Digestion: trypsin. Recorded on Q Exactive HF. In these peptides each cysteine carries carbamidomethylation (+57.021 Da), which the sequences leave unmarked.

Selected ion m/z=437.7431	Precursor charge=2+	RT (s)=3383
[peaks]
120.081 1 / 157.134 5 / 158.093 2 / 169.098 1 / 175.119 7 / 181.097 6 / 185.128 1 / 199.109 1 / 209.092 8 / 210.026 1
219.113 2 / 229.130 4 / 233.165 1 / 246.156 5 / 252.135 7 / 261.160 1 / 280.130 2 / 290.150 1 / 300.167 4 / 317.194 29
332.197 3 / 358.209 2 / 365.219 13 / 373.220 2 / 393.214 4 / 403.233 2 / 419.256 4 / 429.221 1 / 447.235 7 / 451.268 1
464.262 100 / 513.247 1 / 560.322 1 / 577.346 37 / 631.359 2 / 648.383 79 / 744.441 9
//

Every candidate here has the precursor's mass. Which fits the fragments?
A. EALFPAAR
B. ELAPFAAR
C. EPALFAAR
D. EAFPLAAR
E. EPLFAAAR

(C)
Counting the matched b and y ions gives 4 for A, 5 for B, 7 for C, 4 for D and 5 for E.

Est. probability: 99%
Peaks accounted for:
464.262: y4
648.383: y6
577.346: y5
317.194: y3
209.092: b2-H2O
175.119: y1
447.235: y4-NH3
157.134: internal AL-CO
246.156: y2
229.130: y2-NH3
300.167: y3-NH3
393.214: b4-H2O
332.197: internal ALF
631.359: y6-NH3
219.113: internal FA
373.220: y7++
403.233: internal ALFA
158.093: y1-NH3
280.130: b3-H2O
120.081: F immonium
185.128: internal AL
290.150: internal FAA
233.165: internal LF-CO
199.109: a2
560.322: y5-NH3
169.098: internal PA
261.160: internal LF